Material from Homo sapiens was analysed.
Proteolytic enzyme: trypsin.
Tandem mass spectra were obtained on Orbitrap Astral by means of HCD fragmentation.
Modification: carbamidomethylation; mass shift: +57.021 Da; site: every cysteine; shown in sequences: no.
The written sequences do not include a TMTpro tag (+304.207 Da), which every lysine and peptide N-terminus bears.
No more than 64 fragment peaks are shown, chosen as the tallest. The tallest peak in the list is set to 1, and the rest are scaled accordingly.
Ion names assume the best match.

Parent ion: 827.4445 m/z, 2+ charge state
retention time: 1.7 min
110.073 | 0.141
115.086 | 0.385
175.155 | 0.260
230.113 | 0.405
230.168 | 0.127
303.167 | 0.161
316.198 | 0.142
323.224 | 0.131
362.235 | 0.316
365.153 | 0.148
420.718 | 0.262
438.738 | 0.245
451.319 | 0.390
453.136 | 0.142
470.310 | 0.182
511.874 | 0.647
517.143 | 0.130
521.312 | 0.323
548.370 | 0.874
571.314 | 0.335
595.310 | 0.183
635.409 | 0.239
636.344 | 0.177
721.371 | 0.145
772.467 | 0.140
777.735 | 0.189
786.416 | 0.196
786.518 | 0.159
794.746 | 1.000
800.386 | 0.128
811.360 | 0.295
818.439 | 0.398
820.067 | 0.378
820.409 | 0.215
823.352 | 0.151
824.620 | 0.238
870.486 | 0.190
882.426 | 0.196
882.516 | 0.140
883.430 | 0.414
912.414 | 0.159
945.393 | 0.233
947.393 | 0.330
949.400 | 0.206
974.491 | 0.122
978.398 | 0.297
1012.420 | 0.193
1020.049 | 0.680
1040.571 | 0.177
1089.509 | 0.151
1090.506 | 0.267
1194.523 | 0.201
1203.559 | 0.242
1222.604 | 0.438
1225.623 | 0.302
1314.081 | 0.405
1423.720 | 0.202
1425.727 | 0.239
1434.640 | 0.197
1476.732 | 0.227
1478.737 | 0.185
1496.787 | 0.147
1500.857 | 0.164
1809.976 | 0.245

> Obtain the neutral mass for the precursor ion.
It comes to 1652.874 Da, via (m/z − 1.00728) × 2.

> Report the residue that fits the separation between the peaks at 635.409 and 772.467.
The observed gap, 137.058, agrees with the residue mass of histidine (H), 137.059.

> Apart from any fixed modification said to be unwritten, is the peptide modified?
No, nothing to report.

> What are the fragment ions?
imm(H) at 110.073, y1 at 451.319, y2 at 548.370, y3 at 635.409, y4 at 772.467, p-H2O++ at 818.439, b5 at 882.426, b7-NH3 at 1089.509, b8 at 1203.559

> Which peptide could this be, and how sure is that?
  FNNDSHSPK	0.95

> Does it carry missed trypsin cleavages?
No missed sites.

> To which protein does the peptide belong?
Rho GTPase-activating protein 12 (ARHGAP12, Q8IWW6), residues 159 to 167.